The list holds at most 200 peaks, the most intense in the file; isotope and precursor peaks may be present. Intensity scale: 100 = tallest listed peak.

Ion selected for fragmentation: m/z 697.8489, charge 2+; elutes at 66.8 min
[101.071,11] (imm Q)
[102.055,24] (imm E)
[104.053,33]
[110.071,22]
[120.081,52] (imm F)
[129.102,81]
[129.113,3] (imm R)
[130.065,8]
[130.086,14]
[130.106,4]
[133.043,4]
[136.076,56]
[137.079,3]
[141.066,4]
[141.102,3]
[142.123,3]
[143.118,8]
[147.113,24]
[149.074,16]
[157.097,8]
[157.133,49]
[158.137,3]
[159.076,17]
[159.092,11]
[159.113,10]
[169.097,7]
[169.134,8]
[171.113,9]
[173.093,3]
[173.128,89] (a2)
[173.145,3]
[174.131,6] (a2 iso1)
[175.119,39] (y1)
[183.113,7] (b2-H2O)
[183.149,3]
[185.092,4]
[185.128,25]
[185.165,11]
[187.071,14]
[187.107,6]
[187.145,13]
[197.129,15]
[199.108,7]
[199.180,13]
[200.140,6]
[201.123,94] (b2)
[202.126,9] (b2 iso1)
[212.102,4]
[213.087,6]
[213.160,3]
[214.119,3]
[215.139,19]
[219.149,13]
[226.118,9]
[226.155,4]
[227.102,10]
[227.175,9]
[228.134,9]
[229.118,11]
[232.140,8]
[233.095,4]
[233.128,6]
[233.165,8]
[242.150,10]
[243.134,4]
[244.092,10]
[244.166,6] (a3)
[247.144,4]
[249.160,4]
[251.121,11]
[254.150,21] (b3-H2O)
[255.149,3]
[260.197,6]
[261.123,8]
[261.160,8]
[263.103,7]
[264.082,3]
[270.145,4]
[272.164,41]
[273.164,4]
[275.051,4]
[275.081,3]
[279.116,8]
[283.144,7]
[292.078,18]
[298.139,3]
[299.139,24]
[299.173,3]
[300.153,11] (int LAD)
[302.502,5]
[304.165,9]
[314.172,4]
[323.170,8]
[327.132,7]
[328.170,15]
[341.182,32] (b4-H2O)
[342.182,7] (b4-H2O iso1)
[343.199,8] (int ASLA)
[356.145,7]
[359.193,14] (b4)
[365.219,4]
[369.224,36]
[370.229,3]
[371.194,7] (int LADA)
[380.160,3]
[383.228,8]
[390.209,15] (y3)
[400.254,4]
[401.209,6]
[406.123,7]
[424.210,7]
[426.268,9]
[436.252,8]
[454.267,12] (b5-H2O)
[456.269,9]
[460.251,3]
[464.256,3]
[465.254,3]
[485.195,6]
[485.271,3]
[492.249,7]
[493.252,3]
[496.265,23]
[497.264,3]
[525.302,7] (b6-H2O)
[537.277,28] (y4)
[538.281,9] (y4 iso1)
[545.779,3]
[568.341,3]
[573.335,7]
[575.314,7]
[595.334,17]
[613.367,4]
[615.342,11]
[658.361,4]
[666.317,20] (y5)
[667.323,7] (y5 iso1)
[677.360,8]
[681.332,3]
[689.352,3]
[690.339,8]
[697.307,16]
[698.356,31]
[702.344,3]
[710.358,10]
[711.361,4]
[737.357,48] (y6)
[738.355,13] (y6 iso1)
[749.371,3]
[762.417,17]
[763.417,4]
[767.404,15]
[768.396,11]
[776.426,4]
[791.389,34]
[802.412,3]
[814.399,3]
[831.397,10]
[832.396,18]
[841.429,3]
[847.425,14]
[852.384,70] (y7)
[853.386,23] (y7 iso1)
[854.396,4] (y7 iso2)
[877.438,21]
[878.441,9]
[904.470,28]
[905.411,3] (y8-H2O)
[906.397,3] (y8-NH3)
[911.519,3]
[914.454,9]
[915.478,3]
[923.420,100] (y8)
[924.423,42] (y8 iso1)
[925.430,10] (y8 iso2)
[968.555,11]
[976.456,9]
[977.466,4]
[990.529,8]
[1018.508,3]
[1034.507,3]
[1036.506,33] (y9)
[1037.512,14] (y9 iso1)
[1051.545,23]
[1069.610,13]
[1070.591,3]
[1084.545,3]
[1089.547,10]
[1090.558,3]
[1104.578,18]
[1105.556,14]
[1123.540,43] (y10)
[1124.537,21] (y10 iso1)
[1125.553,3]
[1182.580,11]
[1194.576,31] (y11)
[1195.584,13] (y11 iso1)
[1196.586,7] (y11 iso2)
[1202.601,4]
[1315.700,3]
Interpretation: SLASLADAEFSQR
P(correct): 99%
Not ruled out: none close
Chemical formula: C59H95N17O22
Monoisotopic mass: 1393.6838 Da
Precursor error: -0.4 ppm
Cleavages seen: 10 of 12
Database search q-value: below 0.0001
From protein: Adenylate cyclase type 3 (100122644, A0A7M7M7S5)
Position in protein: 459-471
Protein's organism: Nasonia vitripennis
Measured neutral mass: 1393.683 Da
Order taken from the database: S1-L2, S11-Q12

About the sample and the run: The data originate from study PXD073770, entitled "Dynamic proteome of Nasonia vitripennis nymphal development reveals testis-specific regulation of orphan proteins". The material is from Nasonia vitripennis. The digest was prepared with trypsin. Tandem mass spectra were obtained on Q Exactive HF.